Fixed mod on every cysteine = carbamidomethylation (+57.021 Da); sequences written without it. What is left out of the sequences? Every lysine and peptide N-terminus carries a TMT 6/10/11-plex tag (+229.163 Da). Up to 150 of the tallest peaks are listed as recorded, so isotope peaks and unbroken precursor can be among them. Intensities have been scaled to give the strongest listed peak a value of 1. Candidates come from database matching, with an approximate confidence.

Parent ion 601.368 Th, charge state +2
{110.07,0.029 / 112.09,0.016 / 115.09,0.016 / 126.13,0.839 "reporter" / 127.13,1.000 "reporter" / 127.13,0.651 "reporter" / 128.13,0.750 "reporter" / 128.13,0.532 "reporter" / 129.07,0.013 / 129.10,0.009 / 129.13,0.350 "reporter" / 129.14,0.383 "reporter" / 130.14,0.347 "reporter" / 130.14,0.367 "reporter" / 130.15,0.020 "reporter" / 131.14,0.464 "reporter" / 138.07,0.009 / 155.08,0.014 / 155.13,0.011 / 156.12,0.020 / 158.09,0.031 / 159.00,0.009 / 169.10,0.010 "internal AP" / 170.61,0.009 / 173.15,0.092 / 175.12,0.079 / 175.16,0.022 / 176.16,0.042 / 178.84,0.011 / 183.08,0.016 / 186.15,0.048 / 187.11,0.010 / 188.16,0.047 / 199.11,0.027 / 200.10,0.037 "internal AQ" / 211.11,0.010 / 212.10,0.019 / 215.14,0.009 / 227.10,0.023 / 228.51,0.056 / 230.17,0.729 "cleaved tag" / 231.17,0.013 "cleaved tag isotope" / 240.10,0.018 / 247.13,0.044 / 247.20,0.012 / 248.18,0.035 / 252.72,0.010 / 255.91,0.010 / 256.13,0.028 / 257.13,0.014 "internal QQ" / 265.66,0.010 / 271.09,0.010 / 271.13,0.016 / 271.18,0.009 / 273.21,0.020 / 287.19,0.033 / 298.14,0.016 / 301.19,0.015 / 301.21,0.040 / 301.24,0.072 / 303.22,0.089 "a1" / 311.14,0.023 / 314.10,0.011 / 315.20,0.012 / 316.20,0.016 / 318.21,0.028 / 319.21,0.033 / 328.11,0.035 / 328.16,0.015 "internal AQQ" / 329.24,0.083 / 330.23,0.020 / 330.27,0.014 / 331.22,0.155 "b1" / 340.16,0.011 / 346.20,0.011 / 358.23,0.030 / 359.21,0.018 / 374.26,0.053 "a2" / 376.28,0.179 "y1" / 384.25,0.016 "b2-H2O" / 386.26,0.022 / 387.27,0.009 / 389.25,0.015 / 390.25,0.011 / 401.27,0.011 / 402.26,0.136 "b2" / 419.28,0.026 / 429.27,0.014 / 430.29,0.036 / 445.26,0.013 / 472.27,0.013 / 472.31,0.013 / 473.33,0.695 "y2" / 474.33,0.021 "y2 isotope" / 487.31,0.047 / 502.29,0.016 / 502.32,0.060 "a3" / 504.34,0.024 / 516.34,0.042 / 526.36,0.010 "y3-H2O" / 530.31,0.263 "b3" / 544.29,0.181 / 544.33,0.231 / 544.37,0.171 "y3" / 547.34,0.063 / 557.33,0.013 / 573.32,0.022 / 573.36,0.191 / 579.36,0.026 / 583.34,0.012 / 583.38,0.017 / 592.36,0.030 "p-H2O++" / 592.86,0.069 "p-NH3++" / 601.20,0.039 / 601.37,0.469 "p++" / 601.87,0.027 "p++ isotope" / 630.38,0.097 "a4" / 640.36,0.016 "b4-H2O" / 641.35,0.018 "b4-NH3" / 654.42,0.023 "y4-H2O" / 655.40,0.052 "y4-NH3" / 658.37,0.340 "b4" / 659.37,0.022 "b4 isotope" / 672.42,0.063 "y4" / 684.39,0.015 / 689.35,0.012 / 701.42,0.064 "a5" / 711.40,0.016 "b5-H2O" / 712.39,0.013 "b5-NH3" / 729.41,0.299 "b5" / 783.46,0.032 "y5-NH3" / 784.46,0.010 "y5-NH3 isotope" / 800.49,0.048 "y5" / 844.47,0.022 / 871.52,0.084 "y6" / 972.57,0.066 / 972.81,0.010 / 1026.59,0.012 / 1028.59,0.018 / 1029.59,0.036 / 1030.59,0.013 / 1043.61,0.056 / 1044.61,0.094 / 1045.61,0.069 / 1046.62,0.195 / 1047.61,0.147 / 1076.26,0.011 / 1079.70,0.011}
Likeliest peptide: TAQQAPK - 0.99
Formula: C47[13C]8H94N12[15N]2O15
Calculated monoisotopic mass: 1200.7232 Da
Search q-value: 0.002
Protein match: Large ribosomal subunit protein eL6B (RPL6B, P05739)
Location: 2-8
Taxon: Saccharomyces cerevisiae
Observed mass: 1200.721 Da

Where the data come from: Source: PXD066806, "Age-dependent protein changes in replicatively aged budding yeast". The sample was obtained from Saccharomyces cerevisiae. Sample conditions: strain: BY4743 (diploid); material: isolated nuclei. Enzyme used for proteolysis: trypsin. Tandem mass spectra were obtained on Q Exactive.